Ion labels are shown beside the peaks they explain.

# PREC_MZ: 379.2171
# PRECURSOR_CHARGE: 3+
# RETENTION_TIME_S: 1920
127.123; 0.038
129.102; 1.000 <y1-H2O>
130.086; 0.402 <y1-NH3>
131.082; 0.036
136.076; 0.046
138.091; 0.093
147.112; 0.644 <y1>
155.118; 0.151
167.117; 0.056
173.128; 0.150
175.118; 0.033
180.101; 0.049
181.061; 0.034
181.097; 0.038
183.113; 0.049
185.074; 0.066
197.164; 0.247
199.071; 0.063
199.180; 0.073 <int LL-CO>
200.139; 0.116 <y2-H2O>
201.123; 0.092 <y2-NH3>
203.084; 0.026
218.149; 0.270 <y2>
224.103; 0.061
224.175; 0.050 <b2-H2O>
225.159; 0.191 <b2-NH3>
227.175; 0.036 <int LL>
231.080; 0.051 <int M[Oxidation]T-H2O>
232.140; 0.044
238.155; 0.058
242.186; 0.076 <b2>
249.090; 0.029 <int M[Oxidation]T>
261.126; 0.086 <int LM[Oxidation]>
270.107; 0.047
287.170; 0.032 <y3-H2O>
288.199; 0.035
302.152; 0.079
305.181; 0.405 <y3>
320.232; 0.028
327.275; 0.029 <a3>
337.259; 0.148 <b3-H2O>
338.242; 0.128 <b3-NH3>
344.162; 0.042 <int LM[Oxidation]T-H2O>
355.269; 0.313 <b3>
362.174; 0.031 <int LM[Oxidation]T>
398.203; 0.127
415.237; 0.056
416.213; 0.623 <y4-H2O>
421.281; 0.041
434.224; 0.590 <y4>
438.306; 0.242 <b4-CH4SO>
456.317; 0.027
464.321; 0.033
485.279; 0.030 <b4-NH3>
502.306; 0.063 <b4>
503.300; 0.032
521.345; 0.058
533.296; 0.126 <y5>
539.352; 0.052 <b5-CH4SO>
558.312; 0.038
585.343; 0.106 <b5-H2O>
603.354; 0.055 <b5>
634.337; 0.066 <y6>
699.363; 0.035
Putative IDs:
- KLLM[Oxidation]TVESAK [confident, 99%]
PTMs: oxidation on M4 | Explained intensity: 76% | Source protein: Actin-histidine N-methyltransferase (SETD3, Q86TU7) | Precursor neutral mass: 1134.629 Da | Residues the ladder does not order: K1-L2

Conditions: The sample originates from Homo sapiens. The protein sample was treated with trypsin for digestion. The peptide ions were fragmented by HCD.